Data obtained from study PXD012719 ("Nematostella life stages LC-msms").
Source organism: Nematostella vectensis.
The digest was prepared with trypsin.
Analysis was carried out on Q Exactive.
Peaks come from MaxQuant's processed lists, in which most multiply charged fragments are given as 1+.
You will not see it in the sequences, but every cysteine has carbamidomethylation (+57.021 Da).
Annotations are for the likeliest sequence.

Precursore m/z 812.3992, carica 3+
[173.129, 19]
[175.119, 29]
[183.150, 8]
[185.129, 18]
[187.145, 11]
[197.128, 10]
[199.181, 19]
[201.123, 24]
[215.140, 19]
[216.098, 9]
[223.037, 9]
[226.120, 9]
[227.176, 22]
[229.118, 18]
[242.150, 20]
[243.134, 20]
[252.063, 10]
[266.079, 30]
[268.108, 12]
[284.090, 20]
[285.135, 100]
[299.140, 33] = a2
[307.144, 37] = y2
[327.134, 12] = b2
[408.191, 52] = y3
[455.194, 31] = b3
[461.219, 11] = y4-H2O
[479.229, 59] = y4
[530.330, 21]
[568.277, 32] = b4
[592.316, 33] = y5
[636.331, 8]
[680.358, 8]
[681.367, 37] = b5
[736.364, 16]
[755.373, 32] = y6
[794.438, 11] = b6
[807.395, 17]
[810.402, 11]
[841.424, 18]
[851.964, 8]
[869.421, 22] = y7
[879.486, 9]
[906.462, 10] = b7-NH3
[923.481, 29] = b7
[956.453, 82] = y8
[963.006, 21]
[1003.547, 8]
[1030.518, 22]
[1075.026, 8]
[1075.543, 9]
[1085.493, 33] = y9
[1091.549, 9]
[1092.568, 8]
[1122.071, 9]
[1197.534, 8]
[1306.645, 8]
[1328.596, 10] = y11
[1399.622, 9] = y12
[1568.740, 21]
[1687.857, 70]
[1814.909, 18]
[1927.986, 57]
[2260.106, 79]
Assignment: YYQLLIELADQESNYLATCK
Confidence in the match: 0.99
Molecular formula: C109H167N25O36S
Matched intensity: 39%
Measured neutral mass: 2434.176 Da
Stretches of unproven order: D10-Q11, C19-K20